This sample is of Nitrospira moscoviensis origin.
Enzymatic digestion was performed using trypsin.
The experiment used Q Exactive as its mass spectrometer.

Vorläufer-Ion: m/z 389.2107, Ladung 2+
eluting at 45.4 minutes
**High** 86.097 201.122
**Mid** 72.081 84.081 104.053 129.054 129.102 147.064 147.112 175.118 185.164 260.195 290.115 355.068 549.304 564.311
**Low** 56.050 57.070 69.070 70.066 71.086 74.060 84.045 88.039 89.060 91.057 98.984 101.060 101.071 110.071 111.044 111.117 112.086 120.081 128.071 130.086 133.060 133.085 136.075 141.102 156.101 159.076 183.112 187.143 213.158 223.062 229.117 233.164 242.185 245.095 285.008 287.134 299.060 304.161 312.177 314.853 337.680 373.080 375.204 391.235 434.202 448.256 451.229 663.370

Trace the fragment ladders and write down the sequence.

In neutral form, the 2+ precursor at m/z 389.2107 has a mass of 776.407 Da.

y ladder, read from the C-terminal end, beginning with water plus a proton (19.018):
y1 147.112: +128.094 = K
y2 260.195: +113.083 = L/I
y3 391.235: +131.040 = M
y4 448.256: +57.021 = G
y5 549.304: +101.048 = T
Interval from the last y ion to the full peptide (MH+): 228.11 = a gap that fits D + L/I, or E + V, or M + P (order open)

Putting the steps together: <gap 228.11>TGMLK. This is not a full sequence. Leu and Ile weigh the same, so both are written L.

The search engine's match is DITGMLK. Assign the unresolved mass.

228.11: DI, 228.111 by calculation
The peptide's calculated mass is 776.410 Da.

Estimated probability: 98%
Peak labels: 201.12 (a2), 86.10 (immonium L/I), 104.05 (immonium M), 290.12 (internal TGM), 549.30 (y5), 129.10 (y1-H2O), 147.11 (y1), 260.20 (y2), 84.08 (immonium K-NH3), 88.04 (a1), 130.09 (y1-NH3), 229.12 (b2), 448.26 (y4), 74.06 (immonium T), 159.08 (internal TG), 242.19 (y2-H2O), 391.24 (y3)